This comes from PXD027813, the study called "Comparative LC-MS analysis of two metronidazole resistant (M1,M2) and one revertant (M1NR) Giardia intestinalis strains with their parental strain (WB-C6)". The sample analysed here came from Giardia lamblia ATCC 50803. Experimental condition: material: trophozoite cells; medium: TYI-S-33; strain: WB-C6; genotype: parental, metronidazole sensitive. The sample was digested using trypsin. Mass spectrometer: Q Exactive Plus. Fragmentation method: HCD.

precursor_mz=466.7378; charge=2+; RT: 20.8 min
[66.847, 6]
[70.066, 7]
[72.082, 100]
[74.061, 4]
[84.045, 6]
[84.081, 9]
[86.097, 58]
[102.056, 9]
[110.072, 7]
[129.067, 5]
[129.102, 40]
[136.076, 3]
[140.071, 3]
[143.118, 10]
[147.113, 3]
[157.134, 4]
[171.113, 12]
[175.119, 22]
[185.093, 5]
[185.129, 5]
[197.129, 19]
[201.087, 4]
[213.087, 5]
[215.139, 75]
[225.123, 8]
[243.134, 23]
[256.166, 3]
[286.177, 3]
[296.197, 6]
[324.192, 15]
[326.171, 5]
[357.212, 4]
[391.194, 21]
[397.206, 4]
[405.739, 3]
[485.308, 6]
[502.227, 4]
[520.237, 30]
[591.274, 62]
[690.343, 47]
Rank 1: EIVAETDR [very strong, 99%]
Modified residues: none
Molecular formula: C38H65N11O16
Cleavages seen: 5 of 7
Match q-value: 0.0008
Protein match: Dynamin (GL50803_0014373, E2RU04)
Taxon: Giardia intestinalis
Residues the ladder does not order: E1-I2, T6-D7
Fragment ions:
[66.847, 6] [?]
[70.066, 7] [?]
[72.082, 100] [imm(V)]
[74.061, 4] [imm(T)]
[84.045, 6] [imm(E-H2O)]
[84.081, 9] [?]
[86.097, 58] [imm(L/I)]
[102.056, 9] [a1]
[110.072, 7] [?]
[129.067, 5] [?]
[129.102, 40] [?]
[136.076, 3] [?]
[140.071, 3] [?]
[143.118, 10] [internal VA-CO]
[147.113, 3] [?]
[157.134, 4] [?]
[171.113, 12] [internal VA]
[175.119, 22] [y1]
[185.093, 5] [?]
[185.129, 5] [?]
[197.129, 19] [?]
[201.087, 4] [internal AE]
[213.087, 5] [?]
[215.139, 75] [a2]
[225.123, 8] [b2-H2O]
[243.134, 23] [b2]
[256.166, 3] [?]
[286.177, 3] [?]
[296.197, 6] [?]
[324.192, 15] [b3-H2O]
[326.171, 5] [?]
[357.212, 4] [?]
[391.194, 21] [y3]
[397.206, 4] [?]
[405.739, 3] [?]
[485.308, 6] [?]
[502.227, 4] [y4-H2O]
[520.237, 30] [y4]
[591.274, 62] [y5]
[690.343, 47] [y6]